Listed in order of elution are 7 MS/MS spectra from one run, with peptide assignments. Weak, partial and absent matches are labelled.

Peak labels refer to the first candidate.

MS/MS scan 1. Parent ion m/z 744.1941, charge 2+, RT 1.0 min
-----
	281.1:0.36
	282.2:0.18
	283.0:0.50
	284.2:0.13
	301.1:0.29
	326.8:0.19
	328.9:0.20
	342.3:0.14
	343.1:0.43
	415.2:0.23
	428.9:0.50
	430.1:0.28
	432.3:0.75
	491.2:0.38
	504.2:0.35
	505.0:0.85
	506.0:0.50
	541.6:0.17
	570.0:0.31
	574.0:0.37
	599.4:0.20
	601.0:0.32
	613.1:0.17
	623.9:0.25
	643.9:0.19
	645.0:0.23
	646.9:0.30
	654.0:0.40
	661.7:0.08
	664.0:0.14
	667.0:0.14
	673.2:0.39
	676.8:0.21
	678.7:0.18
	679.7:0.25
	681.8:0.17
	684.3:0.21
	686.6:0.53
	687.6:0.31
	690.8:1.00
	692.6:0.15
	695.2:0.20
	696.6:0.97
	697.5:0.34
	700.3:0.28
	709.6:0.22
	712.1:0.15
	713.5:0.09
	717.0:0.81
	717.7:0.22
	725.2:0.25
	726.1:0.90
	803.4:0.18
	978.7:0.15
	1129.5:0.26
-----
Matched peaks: nothing assigned
Peptide call: unidentified

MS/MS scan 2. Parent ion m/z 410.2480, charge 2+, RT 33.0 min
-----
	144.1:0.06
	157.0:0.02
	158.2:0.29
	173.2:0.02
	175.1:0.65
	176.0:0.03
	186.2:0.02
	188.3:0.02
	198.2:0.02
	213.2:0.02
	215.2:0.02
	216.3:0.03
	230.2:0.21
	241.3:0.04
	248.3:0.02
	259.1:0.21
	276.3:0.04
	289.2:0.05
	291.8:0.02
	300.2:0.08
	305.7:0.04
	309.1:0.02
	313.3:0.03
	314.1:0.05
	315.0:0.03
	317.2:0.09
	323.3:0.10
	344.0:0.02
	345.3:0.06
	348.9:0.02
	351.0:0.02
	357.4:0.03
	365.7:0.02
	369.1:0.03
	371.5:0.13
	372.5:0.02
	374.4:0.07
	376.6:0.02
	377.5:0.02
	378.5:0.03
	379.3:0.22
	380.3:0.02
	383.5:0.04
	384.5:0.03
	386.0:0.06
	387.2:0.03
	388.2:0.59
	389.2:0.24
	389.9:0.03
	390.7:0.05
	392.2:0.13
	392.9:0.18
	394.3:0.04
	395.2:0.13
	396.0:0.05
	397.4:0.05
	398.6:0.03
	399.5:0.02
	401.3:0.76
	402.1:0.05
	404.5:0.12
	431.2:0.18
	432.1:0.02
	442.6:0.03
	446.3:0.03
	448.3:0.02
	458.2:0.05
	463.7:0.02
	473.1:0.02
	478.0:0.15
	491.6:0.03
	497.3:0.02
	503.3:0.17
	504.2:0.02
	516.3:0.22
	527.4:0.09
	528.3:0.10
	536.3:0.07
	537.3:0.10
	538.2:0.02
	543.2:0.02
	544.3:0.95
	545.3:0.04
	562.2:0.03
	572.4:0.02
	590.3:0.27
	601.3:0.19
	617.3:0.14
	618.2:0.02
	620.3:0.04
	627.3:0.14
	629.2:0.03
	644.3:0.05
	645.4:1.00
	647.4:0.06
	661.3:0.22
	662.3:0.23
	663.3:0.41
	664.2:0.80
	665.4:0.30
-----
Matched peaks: nothing assigned
Peptide call: no confident match

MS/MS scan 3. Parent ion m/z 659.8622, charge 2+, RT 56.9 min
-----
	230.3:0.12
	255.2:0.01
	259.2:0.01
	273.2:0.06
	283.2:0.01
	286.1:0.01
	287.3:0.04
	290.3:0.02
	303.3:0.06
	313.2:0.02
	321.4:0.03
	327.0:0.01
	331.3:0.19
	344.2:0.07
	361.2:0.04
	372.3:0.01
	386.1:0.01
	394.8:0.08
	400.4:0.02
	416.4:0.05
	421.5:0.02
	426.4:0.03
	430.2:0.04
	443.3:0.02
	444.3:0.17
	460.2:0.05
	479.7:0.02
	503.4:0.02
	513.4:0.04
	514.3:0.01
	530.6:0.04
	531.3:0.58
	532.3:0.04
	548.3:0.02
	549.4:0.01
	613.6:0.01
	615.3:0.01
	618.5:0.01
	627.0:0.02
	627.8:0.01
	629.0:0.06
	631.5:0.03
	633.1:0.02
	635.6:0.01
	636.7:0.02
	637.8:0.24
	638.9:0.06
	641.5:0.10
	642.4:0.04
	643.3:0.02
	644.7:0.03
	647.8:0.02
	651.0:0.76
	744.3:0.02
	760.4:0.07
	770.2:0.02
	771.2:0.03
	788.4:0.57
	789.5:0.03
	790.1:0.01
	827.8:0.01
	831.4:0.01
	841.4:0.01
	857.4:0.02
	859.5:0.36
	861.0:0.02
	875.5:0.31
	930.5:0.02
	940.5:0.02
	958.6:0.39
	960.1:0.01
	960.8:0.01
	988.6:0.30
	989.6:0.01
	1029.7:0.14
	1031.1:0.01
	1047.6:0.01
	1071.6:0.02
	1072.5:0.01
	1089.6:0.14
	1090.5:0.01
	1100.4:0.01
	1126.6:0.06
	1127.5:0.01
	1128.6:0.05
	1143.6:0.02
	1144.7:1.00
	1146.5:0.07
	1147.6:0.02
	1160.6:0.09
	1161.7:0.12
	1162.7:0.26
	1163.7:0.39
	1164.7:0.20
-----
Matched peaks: nothing assigned
Peptide call: no reliable match

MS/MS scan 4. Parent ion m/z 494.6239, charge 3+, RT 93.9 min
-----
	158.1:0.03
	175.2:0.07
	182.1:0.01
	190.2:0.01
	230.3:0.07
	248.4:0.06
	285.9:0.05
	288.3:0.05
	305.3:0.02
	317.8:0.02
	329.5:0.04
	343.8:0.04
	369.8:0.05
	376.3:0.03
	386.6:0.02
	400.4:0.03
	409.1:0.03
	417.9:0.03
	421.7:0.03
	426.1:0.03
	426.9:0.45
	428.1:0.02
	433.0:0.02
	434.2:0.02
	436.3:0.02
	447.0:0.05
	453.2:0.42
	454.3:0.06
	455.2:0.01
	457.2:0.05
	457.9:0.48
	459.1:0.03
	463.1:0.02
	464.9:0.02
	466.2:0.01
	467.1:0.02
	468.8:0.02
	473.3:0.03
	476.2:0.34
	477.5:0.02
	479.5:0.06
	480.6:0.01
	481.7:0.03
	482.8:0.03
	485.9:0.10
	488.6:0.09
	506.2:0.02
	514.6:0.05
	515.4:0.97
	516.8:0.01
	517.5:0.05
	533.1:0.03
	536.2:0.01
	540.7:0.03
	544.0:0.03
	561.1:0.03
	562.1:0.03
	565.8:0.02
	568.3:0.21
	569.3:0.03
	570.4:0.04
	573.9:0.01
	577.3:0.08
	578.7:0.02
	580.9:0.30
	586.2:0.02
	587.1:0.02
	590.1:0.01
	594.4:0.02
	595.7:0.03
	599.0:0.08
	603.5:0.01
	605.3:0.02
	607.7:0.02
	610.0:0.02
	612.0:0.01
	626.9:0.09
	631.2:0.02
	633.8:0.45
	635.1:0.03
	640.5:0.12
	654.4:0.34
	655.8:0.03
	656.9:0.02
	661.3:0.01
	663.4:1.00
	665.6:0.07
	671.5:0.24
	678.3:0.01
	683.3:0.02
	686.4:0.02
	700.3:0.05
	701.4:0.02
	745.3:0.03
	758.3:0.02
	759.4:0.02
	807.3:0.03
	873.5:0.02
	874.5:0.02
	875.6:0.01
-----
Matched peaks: 175.2 y1+ +R, 453.2 y3+ +MF, 568.3 y4+ +D, 577.3 y7++ +K(tmt)LD, 457.9 b4++, 515.4 b5++ +D, 580.9 b6++ +M, 654.4 b7++ +F, 488.6 prec-H2O+++, 454.3 y3+ isotope, 569.3 y4+ isotope
Peptide call: (tmt)-VK(tmt)LDDMFR
Confidence in the match: probable
Mass error: +1.4 ppm | Backbone bonds with an ion: 5 of 7 | Source protein: Ubiquitin carboxyl-terminal hydrolase 47 (PAPYR_2406, A0ABQ8UQC4) | Position in protein: 634-641

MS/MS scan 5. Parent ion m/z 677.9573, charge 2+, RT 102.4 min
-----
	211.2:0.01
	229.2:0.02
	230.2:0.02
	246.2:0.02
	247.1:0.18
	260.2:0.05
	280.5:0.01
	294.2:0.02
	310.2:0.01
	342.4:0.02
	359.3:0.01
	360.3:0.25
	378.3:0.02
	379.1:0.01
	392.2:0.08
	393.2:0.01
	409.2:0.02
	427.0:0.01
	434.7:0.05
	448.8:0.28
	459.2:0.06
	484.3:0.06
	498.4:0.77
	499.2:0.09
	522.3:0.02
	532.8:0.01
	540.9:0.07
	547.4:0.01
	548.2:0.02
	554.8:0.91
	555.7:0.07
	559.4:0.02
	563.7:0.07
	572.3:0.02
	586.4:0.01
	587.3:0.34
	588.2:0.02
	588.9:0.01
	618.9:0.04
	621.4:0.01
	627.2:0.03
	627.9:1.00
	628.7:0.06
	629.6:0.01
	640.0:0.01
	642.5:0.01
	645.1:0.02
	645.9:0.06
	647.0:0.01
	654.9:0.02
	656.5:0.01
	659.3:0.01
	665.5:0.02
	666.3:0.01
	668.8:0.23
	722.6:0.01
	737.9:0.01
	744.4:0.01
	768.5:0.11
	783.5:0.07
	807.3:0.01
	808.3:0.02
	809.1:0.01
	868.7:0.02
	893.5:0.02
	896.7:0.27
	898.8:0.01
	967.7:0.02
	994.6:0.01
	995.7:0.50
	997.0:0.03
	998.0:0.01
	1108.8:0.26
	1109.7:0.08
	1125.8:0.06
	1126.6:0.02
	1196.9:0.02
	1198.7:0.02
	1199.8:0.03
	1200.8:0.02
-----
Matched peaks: nothing assigned
Peptide call: unknown

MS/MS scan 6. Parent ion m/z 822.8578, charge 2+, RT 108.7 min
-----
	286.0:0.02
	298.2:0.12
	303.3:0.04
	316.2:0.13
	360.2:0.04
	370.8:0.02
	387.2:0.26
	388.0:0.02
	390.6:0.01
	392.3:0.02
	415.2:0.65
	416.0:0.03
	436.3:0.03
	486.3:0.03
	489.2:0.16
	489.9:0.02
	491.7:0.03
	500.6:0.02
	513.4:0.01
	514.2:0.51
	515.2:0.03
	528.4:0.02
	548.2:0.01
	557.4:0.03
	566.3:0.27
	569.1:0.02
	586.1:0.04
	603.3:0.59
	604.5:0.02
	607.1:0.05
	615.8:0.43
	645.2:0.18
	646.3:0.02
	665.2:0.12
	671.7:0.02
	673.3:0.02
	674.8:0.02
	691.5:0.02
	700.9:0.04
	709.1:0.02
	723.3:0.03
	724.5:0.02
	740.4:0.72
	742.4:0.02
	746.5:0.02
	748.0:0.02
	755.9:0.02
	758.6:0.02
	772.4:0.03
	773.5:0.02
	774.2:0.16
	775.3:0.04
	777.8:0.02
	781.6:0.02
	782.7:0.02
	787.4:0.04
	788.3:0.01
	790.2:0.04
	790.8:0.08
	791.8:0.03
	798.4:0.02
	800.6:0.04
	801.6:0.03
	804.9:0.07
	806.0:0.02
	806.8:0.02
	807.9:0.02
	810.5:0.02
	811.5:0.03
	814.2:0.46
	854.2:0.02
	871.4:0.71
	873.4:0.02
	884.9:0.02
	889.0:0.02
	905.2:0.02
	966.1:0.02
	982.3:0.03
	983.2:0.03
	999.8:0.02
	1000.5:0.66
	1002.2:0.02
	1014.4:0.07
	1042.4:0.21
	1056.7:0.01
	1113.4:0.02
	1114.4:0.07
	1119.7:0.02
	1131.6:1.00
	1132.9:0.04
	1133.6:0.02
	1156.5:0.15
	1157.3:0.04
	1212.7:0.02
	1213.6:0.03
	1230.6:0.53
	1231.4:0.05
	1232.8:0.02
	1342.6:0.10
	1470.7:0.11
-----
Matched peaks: nothing assigned
Peptide call: no peptide assigned

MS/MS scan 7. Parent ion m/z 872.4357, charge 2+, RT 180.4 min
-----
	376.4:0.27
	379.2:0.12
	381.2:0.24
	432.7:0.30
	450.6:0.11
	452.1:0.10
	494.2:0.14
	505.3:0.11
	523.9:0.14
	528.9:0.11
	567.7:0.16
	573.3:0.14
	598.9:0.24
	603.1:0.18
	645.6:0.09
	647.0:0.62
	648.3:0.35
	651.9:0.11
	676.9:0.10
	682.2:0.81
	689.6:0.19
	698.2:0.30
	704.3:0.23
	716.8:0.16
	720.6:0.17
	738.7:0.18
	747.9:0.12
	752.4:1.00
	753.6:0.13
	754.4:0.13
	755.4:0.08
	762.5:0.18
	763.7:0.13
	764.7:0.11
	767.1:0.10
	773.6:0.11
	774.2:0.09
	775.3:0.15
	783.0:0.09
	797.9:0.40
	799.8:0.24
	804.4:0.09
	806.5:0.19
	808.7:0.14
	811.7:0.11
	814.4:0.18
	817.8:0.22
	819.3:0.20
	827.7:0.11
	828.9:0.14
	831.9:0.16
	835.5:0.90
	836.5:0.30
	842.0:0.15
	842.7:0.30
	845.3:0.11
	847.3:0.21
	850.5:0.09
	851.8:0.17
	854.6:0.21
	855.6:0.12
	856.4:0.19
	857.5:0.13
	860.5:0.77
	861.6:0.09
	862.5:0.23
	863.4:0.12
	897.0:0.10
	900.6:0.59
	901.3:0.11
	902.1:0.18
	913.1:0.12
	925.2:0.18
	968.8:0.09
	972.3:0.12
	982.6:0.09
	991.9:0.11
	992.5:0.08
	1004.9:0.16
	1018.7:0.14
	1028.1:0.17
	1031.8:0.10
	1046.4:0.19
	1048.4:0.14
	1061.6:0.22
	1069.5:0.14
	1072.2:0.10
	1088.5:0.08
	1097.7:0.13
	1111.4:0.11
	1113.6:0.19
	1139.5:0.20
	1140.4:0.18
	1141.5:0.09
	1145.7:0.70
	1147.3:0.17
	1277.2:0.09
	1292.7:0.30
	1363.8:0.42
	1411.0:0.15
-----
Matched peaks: 381.2 y3+ +C(cam)AM, 452.1 y4+ +A, 698.2 y6+ +VF, 1069.5 y9+ +ELE, 505.3 b2+ +(tmt)-FQ, 804.4 b5+ +VAE, 1145.7 b8+ +LEV, 1292.7 b9+ +F, 1363.8 b10+ +A
Peptide call: (tmt)-FQVAELEVFAC(cam)AM
Confidence in the match: probable
Mass error: -0.3 ppm | Backbone bonds with an ion: 7 of 12 | Source protein: K+ channel tetramerization subfamily protein (PAPYR_6310, A0ABQ8UHZ4) | Position in protein: 337-349

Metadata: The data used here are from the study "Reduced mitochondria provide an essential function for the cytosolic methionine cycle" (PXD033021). Origin (species): Paratrimastix pyriformis. Sample details: material: cells; tmt channels: differential centrifugation subcellular fractions (LOPIT). The proteins were cleaved with trypsin. The spectra come from Orbitrap Fusion, and fragmentation was by CID. MS2 resolution: low (0.5 m/z tolerance).